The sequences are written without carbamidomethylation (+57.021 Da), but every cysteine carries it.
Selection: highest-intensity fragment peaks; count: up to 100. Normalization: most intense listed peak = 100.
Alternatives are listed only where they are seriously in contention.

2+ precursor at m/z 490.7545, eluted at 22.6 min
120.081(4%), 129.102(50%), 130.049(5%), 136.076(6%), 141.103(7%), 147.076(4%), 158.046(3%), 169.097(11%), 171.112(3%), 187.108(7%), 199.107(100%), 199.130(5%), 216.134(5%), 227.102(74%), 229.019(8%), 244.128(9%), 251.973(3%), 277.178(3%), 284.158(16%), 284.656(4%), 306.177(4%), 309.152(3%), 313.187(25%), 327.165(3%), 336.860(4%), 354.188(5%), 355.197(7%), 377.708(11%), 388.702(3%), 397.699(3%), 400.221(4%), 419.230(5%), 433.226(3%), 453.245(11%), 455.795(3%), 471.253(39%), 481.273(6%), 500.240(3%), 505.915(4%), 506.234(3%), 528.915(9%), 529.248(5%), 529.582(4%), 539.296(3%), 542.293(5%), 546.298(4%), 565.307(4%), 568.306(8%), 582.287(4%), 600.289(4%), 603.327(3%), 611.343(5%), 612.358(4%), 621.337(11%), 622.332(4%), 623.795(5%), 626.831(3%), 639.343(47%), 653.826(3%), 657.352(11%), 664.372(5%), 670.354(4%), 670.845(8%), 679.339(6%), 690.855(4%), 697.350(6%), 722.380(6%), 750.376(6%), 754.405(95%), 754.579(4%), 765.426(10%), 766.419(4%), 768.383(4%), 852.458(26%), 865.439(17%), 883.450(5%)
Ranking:
  PEPSKSAPAP (confidence 99%)
Elemental formula: C43H69N11O15
Bond coverage: 7 of 9
Observed mass: 979.494 Da
Residues the ladder does not order: S4-S6
Peak identities:
| m/z | ion |
|---|---|
| 169.097 | y2-18 |
| 187.108 | y2 |
| 199.107 | a2 |
| 216.134 | internal SK |
| 227.102 | b2 |
| 284.158 | y3 |
| 313.187 | internal PSK |
| 327.165 | internal SAPA |
| 355.197 | y4 |
| 377.708 | y8^2 |
| 388.702 | b8-18^2 |
| 397.699 | b8^2 |
| 400.221 | internal PSKS |
| 433.226 | b9^2 |
| 471.253 | internal PSKSA |
| 568.306 | internal PSKSAP |
| 639.343 | y7-18 |
| 657.352 | y7 |
| 679.339 | b7-18 |
| 697.350 | b7 |
| 754.405 | y8 |
| 865.439 | b9 |
| 883.450 | y9 |

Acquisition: Species of origin: Homo sapiens. Recorded for this sample: material: frontal cortex; clinical group: Alzheimer's disease. Enzyme used for proteolysis: Lys-N. Spectra were acquired by HCD fragmentation; the instrument was Orbitrap Eclipse.